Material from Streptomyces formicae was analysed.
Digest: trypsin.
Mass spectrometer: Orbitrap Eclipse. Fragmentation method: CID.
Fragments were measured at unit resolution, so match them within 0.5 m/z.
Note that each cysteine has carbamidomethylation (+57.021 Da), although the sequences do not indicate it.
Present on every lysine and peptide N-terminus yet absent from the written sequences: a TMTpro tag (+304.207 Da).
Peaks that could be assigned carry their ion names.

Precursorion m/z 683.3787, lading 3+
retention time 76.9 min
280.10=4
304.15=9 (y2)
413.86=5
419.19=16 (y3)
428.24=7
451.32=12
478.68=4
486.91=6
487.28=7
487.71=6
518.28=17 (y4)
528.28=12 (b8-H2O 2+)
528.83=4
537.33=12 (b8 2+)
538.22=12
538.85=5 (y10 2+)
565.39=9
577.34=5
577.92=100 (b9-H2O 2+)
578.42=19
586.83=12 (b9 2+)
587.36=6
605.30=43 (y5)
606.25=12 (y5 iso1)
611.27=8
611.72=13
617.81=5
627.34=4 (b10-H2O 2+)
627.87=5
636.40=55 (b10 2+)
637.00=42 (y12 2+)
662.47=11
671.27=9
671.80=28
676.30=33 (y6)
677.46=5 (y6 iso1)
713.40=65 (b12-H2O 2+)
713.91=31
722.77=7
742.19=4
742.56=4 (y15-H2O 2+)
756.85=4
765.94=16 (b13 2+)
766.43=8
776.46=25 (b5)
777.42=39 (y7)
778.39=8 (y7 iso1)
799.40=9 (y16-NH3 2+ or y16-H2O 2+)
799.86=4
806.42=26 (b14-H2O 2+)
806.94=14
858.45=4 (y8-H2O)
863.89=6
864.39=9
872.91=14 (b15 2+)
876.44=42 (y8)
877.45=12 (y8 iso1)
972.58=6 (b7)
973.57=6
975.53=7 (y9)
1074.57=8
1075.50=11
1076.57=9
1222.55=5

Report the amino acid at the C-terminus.
R = arginine.

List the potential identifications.
- ELAGTPVTVVTASVDER: very high